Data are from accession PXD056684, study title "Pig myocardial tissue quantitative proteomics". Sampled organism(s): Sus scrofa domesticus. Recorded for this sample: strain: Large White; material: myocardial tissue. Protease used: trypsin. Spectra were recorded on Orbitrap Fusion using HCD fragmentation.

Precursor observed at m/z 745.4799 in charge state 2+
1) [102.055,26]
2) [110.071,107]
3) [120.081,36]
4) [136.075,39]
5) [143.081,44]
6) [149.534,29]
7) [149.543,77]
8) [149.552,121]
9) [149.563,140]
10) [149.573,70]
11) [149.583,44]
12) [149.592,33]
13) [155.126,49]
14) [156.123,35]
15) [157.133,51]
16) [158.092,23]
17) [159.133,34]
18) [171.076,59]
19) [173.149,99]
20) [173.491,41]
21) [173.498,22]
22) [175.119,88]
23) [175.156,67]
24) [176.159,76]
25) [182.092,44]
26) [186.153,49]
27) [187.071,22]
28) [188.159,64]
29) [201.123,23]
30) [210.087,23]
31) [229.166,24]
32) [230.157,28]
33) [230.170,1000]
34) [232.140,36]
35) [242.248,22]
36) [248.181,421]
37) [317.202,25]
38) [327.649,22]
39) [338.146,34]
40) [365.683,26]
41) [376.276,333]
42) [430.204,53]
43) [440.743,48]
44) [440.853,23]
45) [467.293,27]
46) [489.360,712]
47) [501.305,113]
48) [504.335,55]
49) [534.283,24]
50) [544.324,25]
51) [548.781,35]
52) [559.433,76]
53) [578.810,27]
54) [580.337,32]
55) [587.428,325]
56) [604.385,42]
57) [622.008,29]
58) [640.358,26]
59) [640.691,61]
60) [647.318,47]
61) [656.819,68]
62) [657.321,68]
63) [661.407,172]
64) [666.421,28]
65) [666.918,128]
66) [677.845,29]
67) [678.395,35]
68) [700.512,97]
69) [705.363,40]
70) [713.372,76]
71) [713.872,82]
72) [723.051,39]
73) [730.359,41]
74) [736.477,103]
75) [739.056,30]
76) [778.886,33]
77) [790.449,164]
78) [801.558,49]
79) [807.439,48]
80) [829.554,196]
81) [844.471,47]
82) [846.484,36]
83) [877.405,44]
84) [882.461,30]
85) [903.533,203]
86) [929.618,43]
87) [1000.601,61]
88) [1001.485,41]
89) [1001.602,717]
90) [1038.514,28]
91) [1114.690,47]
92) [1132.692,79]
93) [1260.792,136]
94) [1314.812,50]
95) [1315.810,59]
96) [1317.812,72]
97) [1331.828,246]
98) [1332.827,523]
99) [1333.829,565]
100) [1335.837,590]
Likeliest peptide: (tmt)-K(tmt)LEGDLK(tmt) (0.35); (tmt)-K(tmt)LEGDIK(tmt) (0.30); (tmt)-K(tmt)IEGDLK(tmt) (0.30)
Leucine and isoleucine cannot be told apart here.
Observed mass: 1488.945 Da
Peak assignments (best match): 230.17: intact tag; 1001.60: b5; 489.36: y2; 376.28: y1; 587.43: b1; 903.53: y6; 829.55: b3; 661.41: y4; 790.45: y5; 501.31: b5(2+); 736.48: parent-H2O(2+); 700.51: b2; 559.43: a1; 801.56: a3; 1114.69: b6; 604.39: y3; 102.06: imm E